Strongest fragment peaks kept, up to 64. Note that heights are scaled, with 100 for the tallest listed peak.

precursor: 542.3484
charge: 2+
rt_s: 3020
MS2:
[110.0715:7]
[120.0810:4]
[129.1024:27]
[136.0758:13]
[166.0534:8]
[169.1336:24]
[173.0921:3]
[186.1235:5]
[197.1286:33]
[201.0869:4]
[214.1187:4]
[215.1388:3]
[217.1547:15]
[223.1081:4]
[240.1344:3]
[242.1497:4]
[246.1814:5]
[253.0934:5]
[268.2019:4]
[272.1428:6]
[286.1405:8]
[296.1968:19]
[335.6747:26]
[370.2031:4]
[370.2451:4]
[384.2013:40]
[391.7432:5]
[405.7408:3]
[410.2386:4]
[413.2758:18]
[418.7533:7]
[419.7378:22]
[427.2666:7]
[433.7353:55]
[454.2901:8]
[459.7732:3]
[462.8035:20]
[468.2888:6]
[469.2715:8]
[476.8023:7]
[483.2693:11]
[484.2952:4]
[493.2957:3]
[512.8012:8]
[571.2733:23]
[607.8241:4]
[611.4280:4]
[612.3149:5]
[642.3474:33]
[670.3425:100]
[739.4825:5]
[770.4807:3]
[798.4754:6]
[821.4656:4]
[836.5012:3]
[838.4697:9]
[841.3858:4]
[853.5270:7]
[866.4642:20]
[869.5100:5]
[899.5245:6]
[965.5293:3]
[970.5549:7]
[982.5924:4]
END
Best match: KQKLLQNVL
Reliability: fairly confident
Monoisotopic mass: 1082.6812 Da | Error: +1.0 ppm | Intensity explained: 7% | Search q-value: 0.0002 | Protein's organism: Homo sapiens | Neutral mass: 1082.682 Da
Assignments: [(240.1344, "b2-17"), (370.2451, "b6(2+)"), (418.7533, "b7-17(2+)"), (427.2666, "b7(2+)"), (468.2888, "b8-17(2+)"), (476.8023, "b8(2+)"), (611.4280, "b5"), (739.4825, "b6"), (836.5012, "b7-17"), (853.5270, "b7")]

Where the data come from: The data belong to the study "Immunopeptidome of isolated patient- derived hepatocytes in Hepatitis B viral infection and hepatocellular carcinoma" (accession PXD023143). This one is from Homo sapiens. The sample: extract: HLA-I bound peptides (immunoprecipitation). Measurement was carried out with no protease digestion. MS2 spectra: HCD, acquired on Orbitrap Fusion Lumos.